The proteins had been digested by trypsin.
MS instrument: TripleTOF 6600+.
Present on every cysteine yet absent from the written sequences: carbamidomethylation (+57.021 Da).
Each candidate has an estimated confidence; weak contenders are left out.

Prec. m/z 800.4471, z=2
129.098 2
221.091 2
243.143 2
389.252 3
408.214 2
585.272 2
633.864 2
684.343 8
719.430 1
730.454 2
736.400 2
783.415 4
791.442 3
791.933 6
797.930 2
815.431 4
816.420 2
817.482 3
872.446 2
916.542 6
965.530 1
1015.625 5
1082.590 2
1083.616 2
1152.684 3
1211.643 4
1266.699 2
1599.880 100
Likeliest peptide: YGLNHVVSLVENKK (confidence 99%)
Modified residues: none; Molecular formula: C72H118N20O21; Calculated monoisotopic mass: 1598.8780 Da; Error: +1.0 ppm; Intensity explained: 89%; Backbone bonds with an ion: 9 of 13; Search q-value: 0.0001; Observed mass: 1598.880 Da
Fragment assignments:
  389.252 y3
  730.454 y6
  817.482 y7
  916.542 y8
  1015.625 y9
  1152.684 y10
  1266.699 y11
  633.864 y11^2+
  221.091 b2
  585.272 b5
  684.343 b6
  783.415 b7
  1082.590 b10
  1211.643 b11
  965.530 b9-H2O
  791.442 precursor-H2O^2+
  791.933 precursor-NH3^2+
  1599.880 precursor